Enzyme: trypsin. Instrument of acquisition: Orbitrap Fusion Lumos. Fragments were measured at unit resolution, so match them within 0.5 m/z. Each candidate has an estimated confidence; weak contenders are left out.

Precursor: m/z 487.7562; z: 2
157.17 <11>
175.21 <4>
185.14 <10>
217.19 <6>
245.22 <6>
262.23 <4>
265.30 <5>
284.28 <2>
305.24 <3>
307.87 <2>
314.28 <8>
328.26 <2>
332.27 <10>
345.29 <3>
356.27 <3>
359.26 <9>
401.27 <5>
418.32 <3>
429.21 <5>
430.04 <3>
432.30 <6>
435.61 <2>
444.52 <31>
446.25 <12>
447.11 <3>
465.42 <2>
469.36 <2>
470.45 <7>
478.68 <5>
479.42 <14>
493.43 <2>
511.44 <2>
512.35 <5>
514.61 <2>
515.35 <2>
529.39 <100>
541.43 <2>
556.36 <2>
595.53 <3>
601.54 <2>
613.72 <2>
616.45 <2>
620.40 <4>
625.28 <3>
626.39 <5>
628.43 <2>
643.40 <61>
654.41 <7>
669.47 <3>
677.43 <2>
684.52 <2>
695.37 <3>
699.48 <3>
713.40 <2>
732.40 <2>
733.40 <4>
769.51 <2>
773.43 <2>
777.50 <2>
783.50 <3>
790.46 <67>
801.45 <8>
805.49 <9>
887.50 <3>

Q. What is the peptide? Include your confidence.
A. SPFNPSGIR - 0.99

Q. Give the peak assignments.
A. 157.17 is a2 or y1-H2O; 175.21 is y1; 185.14 is b2; 314.28 is b3-H2O; 328.26 is y3-NH3; 332.27 is b3; 345.29 is y3; 429.21 is b4-NH3; 432.30 is y4; 444.52 is y8^2; 446.25 is b4; 447.11 is b4 iso1; 512.35 is y5-NH3; 515.35 is a5; 529.39 is y5; 626.39 is y6-NH3; 643.40 is y6; 773.43 is y7-NH3; 783.50 is b8-NH3; 790.46 is y7; 887.50 is y8

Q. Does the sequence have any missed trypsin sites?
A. Zero.